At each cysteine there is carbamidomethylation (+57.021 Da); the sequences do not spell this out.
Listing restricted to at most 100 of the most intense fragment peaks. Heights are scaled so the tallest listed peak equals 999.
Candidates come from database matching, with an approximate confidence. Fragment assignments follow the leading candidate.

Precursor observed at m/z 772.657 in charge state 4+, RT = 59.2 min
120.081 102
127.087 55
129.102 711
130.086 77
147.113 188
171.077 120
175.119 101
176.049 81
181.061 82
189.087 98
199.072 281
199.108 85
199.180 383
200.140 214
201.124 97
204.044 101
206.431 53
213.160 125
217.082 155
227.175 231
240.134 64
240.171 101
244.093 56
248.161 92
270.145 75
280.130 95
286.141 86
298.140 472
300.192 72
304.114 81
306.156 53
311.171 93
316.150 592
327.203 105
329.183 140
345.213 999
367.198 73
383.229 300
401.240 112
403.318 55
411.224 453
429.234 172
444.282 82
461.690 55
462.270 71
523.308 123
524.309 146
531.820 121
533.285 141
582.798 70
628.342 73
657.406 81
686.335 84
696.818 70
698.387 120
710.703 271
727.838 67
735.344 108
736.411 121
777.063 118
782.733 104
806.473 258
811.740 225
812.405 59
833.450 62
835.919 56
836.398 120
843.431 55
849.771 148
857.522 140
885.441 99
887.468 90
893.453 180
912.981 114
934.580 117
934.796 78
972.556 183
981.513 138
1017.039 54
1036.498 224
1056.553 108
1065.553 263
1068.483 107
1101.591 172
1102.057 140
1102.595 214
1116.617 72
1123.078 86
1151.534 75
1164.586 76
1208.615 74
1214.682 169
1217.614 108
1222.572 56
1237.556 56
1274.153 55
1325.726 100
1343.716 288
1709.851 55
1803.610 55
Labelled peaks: 147.113 -> y1 +K, 248.161 -> y2 +T, 345.213 -> y3 +P, 444.282 -> y4 +V, 806.473 -> y7 +FSK, 934.580 -> y8 +K, 531.820 -> y9²⁺ +Q, 698.387 -> y12²⁺ +AFD, 533.285 -> y14³⁺ +SD, 912.981 -> y16²⁺ +NI, 981.513 -> y17²⁺ +H, 1017.039 -> y18²⁺ +A, 1065.553 -> y19²⁺ +P, 710.703 -> y19³⁺, 1123.078 -> y20²⁺ +D, 782.733 -> y21³⁺ +T, 811.740 -> y22³⁺ +S, 217.082 -> b2 +ES, 316.150 -> b3 +V, 429.234 -> b4 +L, 129.102 -> y1-H2O, 130.086 -> y1-NH3, 327.203 -> y3-H2O, 523.308 -> y9-NH3²⁺, 1056.553 -> y19-H2O²⁺, 1164.586 -> y21-H2O²⁺, 199.072 -> b2-H2O, 298.140 -> b3-H2O, 411.224 -> b4-H2O, 524.309 -> b5-H2O, 189.087 -> a2, 401.240 -> a4, 199.108 -> internal PT, 199.180 -> internal LI-CO, 201.124 -> internal IS, 213.160 -> internal VL, 227.175 -> internal LI, 244.093 -> internal DQ, 300.192 -> internal SVL, 304.114 -> internal STD, 306.156 -> internal PAH, 462.270 -> internal FSKV, 120.081 -> Imm-F
First choice: ESVLIISTDPAHNISDAFDQKFSKVPTK
Reliability: secure
Runners-up: none close
Mods: none
Intensity explained: 58%
From protein: ATPase GET3 (GET3, O43681)
Position in protein: 66-93
Protein's organism: Homo sapiens

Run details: Sample origin: Homo sapiens. Recorded for this sample: clinical group: histologically normal; time: fetal; material: ovary; extract: basic reversed-phase peptide fractionation; method: basic reversed-phase fractionation, LTQ Orbitrap Elite; fraction: 17. Protease used: trypsin. Fragmentation used: HCD.